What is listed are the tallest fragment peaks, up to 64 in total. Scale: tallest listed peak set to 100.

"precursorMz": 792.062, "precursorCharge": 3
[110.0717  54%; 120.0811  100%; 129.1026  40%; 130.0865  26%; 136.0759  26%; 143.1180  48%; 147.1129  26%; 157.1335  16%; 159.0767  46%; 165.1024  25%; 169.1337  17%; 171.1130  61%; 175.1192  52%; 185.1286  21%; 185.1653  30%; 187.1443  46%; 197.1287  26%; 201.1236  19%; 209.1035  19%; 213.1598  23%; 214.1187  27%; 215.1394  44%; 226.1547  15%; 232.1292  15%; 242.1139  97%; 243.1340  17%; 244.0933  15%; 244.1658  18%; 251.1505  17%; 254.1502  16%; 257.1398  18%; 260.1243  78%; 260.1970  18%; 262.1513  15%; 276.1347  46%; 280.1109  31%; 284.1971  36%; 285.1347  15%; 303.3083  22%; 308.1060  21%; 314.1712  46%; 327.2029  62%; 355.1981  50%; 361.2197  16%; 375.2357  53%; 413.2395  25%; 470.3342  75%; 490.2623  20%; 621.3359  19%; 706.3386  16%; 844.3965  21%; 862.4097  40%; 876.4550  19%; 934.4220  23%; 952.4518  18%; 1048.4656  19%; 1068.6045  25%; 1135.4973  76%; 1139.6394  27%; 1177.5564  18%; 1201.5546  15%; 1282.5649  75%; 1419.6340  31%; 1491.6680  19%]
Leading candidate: TGTIVALEVAHFSNGGNSEDLSR
P(correct): 0.99
PTMs: none; Formula: C100H160N30O37; Theoretical neutral mass: 2373.1561 Da; Backbone bonds with an ion: 12 of 22; Taxon: Mus musculus; Observed mass: 2373.164 Da; Residues whose order the peaks leave open: T1-G2, I4-A10, G15-N17, S18-E19
Fragment matches: [(175.1192, "y1"), (262.1513, "y2"), (375.2357, "y3"), (490.2623, "y4"), (706.3386, "y6"), (934.4220, "y9"), (1048.4656, "y10"), (1135.4973, "y11"), (1282.5649, "y12"), (1419.6340, "y13"), (159.0767, "b2"), (260.1243, "b3"), (242.1139, "b3-18"), (355.1981, "b4-18"), (232.1292, "a3"), (284.1971, "internal IVA"), (314.1712, "internal ALE"), (413.2395, "internal VALE"), (110.0717, "imm(H)"), (120.0811, "imm(F)")]

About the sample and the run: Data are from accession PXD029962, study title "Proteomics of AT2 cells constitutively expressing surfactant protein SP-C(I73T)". Sample species: Mus musculus. Proteomic comparison of isolated lung alveolar type 2 cells from postnatal day 21 mice. Mice carry the surfactant protein C I73T knock-in mutation, with or without AT2-specific Emc3 deletion, and are compared with controls. The aim is to see how Emc3 loss changes the proteome altered by the mutation. Conditions of this sample: strain: C57BL/6J; material: isolated lung alveolar type 2 cells; genotype: Sftpc I73T knock-in (I73T/CreERT). The digest was prepared with trypsin. MS2 spectra: HCD, acquired on Q Exactive HF.